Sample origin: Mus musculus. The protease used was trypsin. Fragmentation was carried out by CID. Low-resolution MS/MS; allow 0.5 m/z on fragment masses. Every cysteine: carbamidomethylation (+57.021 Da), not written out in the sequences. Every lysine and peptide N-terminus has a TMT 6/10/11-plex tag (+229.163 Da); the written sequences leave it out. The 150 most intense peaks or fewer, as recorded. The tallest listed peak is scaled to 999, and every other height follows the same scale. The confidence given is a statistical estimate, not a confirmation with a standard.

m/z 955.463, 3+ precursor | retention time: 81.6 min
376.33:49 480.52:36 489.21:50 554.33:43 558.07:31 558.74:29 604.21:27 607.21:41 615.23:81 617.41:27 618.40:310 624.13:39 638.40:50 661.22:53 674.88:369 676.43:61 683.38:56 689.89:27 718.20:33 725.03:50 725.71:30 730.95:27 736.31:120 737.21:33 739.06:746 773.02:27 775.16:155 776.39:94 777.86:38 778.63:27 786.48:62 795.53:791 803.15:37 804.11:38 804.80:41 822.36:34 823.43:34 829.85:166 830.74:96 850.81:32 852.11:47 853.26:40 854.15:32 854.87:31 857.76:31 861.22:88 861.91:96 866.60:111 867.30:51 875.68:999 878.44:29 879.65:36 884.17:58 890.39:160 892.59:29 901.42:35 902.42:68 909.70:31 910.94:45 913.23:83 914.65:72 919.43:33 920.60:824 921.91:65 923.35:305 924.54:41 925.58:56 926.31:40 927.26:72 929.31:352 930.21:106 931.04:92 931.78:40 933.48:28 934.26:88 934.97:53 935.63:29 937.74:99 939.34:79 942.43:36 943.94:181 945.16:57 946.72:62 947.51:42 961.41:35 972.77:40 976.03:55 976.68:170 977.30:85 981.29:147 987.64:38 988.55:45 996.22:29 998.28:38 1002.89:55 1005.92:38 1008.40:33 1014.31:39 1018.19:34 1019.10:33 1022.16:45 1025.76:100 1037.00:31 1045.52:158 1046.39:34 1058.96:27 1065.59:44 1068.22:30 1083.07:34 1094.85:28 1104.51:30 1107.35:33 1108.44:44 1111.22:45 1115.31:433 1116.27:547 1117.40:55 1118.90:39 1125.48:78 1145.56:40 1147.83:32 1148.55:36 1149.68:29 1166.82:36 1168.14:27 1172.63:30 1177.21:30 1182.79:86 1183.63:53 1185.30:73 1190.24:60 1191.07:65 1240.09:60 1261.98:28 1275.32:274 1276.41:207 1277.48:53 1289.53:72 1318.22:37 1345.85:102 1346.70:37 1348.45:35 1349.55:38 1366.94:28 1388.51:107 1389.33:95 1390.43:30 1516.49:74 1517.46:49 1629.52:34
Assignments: 615.23: y5; 775.16: y6; 890.39: y7; 961.41: y8; 1115.31: y10; 1275.32: y11; 1388.51: y12; 1516.49: y13; 607.21: b3; 736.31: b4; 1107.35: b7; 618.40: b8^2+; 1348.45: b9; 674.88: b9^2+; 739.06: b10^2+; 795.53: b11^2+; 875.68: b12^2+; 1045.52: b16^2+; 1345.85: b21^2+; 1116.27: b17-H2O^2+; 737.21: b4 isotope; 1276.41: y11 isotope; 1389.33: y12 isotope; 1517.46: y13 isotope
Suggested sequence: DYVESHFQLQLCPGADCPMVIR - high
PTMs: only the fixed ones
Chemical formula: C122[13C]4H195N32[15N]O37S3
Matched intensity: 43%
Backbone bonds with an ion: 13 of 21
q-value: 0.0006
Measured neutral mass: 2863.367 Da